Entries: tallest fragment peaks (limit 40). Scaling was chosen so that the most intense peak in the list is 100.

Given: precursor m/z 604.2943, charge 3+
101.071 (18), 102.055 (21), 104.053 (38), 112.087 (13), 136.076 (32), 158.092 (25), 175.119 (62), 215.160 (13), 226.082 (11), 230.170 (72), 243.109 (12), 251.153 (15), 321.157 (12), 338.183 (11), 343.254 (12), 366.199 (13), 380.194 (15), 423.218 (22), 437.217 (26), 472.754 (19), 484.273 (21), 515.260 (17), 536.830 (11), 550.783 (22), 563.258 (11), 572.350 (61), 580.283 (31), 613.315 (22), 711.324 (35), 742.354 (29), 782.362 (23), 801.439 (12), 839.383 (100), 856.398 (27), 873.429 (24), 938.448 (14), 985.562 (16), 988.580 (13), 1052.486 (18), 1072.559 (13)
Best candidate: [+229.1629]-RDEENVGAMNQYR 99%
Chemical formula: C71[13C]4H120N23[15N]O26S
Error: -1.1 ppm
Intensity explained: 78%
Bonds covered: 9 of 12
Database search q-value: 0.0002
Specificity: one end was not made by the enzyme
Peak identities: 101.071 is immonium Q | 102.055 is immonium E | 104.053 is immonium M | 112.087 is immonium R-NH3 | 136.076 is immonium Y | 158.092 is y1-NH3 | 175.119 is y1 | 230.170 is cleaved tag | 243.109 is NQ internal | 251.153 is b2^2 | 321.157 is y2-NH3 | 338.183 is y2 | 380.194 is b4^2 | 437.217 is b5^2 | 484.273 is b2-NH3 | 515.260 is b7^2 | 550.783 is b8^2 | 563.258 is y4-NH3 | 580.283 is y4 | 613.315 is b3-NH3 | 711.324 is y5 | 742.354 is b4-NH3 | 782.362 is y6 | 839.383 is y7 | 856.398 is b5-NH3 | 873.429 is b5 | 938.448 is y8 | 1052.486 is y9

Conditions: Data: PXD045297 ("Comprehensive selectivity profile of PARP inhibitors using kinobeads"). Material from Homo sapiens was analysed. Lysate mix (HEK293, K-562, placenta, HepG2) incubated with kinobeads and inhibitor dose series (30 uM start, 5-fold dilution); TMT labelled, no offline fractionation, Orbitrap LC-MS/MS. Conditions of this sample: material: lysate mix of HEK293, K-562, HepG2 cells and placenta; method: kinobeads pull-down, TMT labelled. The sample was digested using trypsin.